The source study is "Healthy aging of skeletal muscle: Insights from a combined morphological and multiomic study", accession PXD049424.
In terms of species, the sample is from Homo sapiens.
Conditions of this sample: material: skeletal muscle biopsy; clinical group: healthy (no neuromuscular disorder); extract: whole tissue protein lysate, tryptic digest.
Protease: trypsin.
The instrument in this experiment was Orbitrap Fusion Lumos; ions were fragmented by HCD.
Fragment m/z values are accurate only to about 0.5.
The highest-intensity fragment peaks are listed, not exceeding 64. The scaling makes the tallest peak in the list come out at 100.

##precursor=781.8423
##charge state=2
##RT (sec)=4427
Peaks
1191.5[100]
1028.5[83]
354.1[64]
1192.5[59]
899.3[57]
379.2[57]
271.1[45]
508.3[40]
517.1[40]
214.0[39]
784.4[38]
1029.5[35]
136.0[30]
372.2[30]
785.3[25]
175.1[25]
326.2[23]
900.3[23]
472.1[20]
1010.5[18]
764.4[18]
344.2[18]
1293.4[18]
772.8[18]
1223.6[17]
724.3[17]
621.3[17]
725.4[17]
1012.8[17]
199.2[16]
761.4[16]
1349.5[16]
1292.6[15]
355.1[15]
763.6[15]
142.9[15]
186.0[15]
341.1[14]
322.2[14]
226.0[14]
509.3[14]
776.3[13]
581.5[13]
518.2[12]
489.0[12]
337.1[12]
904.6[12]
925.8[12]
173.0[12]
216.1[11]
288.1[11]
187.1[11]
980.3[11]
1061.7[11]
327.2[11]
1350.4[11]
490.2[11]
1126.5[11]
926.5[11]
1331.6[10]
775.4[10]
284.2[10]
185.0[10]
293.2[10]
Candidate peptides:
* [+27.9949]-GQGTYEDYLEGFR (0.90)
Modified residues: formylation on the N-terminus
Mass error: +1.0 ppm
Intensity explained: 59%
Bond coverage: 11 of 12
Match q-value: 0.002
Source protein: Myosin light chain 6B (MYL6B, P14649)
Residues: 139-151
Organism: Homo sapiens
Observed mass: 1561.670 Da
Marked peaks: y(1) at 175.1; y(2) at 322.2; y(3) at 379.2; y(4) at 508.3; y(5) at 621.3; y(6) at 784.4; y(7) at 899.3; y(8) at 1028.5; y(9) at 1191.5; y(10) at 1292.6; y(11) at 1349.5; b(2) at 214.0; b(3) at 271.1; b(4) at 372.2; y(11)-H2O at 1331.6; b(4)-H2O at 354.1; a(4) at 344.2; p-H2O++ at 772.8; immonium Y at 136.0; y(4) isotope at 509.3; y(7) isotope at 900.3; y(8) isotope at 1029.5; y(9) isotope at 1192.5; y(11) isotope at 1350.4